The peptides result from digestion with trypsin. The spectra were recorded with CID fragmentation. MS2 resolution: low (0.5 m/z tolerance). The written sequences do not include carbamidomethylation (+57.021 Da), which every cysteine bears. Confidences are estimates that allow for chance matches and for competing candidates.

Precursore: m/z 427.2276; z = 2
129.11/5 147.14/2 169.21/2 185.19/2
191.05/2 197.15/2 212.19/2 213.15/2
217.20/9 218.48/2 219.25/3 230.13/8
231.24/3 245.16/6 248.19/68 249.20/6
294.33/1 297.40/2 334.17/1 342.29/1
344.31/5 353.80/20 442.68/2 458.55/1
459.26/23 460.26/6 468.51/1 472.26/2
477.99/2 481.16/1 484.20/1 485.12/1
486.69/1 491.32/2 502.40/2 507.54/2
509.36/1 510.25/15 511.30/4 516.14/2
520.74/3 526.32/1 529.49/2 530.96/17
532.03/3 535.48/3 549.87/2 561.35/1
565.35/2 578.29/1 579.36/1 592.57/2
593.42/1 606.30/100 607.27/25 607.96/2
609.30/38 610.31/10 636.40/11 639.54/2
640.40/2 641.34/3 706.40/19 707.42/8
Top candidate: FPVFDTK
Est. probability: 0.99
PTMs: none; Molecular formula: C42H60N8O11; Calculated mass: 852.4382 Da; Mass error: +2.9 ppm; Backbone bonds with an ion: 6 of 6; Observed mass: 852.441 Da
Ion assignments:
129.11/5(y_1-H2O) 147.14/2(y_1) 169.21/2(?) 185.19/2(?)
191.05/2(?) 197.15/2(?) 212.19/2(?) 213.15/2(?)
217.20/9(a_2) 218.48/2(?) 219.25/3(?) 230.13/8(y_2-H2O)
231.24/3(?) 245.16/6(b_2) 248.19/68(y_2) 249.20/6(?)
294.33/1(?) 297.40/2(?) 334.17/1(?) 342.29/1(?)
344.31/5(b_3) 353.80/20(y_6(2+)) 442.68/2(?) 458.55/1(?)
459.26/23(?) 460.26/6(?) 468.51/1(?) 472.26/2(?)
477.99/2(?) 481.16/1(?) 484.20/1(?) 485.12/1(?)
486.69/1(?) 491.32/2(b_4) 502.40/2(?) 507.54/2(?)
509.36/1(?) 510.25/15(y_4) 511.30/4(y_4 isotope) 516.14/2(?)
520.74/3(?) 526.32/1(?) 529.49/2(?) 530.96/17(?)
532.03/3(?) 535.48/3(?) 549.87/2(?) 561.35/1(?)
565.35/2(?) 578.29/1(?) 579.36/1(?) 592.57/2(?)
593.42/1(?) 606.30/100(b_5) 607.27/25(b_5 isotope) 607.96/2(?)
609.30/38(y_5) 610.31/10(y_5 isotope) 636.40/11(?) 639.54/2(?)
640.40/2(?) 641.34/3(?) 706.40/19(y_6) 707.42/8(?)